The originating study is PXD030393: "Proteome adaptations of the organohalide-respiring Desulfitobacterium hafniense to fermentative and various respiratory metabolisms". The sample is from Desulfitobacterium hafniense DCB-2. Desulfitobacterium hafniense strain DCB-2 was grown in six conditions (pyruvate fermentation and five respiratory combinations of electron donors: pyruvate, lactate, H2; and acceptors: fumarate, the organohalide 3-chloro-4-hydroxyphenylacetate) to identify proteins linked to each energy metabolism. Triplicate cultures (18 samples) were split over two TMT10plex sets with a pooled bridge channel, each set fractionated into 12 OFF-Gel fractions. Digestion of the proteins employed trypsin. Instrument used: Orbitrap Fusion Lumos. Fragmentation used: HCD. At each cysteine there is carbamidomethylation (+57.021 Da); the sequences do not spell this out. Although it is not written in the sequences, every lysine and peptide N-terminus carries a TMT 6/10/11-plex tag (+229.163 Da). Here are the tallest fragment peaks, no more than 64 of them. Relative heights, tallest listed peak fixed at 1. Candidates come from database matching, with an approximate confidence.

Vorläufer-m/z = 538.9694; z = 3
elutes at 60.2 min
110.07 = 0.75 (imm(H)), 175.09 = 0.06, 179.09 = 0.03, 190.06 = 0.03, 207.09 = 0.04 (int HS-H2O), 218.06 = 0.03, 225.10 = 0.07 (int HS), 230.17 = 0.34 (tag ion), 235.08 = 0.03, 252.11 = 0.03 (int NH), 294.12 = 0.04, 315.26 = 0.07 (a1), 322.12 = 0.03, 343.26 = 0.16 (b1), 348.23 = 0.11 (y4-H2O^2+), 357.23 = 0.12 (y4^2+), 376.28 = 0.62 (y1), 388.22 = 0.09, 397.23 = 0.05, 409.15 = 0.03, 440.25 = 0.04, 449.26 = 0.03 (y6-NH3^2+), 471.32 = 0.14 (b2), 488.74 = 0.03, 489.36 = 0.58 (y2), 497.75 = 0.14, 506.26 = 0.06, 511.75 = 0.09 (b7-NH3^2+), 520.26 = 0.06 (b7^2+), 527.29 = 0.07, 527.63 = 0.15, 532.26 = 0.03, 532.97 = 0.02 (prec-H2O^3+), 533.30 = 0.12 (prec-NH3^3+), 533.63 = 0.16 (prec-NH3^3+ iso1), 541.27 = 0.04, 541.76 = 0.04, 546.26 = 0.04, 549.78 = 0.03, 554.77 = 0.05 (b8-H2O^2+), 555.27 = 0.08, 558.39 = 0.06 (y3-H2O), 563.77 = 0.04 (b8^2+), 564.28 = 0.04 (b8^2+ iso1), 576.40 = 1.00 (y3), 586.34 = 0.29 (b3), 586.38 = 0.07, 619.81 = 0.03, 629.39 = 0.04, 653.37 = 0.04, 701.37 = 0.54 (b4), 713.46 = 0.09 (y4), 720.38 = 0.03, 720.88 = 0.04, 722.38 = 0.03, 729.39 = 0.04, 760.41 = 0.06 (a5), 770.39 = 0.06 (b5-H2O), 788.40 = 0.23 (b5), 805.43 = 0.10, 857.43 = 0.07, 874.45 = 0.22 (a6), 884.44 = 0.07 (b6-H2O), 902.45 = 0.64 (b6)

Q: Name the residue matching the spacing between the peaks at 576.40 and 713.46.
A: The residue matching the gap of 137.06 is histidine (H), residue mass 137.06.

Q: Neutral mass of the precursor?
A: A neutral mass of 1613.886 Da follows from (m/z − 1.00728) × 3.

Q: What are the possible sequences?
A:
* LQDDSNHSIK, probability 99%

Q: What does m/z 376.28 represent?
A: The signal at m/z 376.28 is annotated y1: the last residue (K), charge 1+.

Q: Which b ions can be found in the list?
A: b1, b2, b3, b4, b5, b6, b7 and b8.

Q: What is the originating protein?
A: Methyl-accepting chemotaxis sensory transducer with Cache sensor (Dhaf_3478, B8FQ35), residues 374 to 383.

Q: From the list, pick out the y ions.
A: y1, y2, y3 and y4.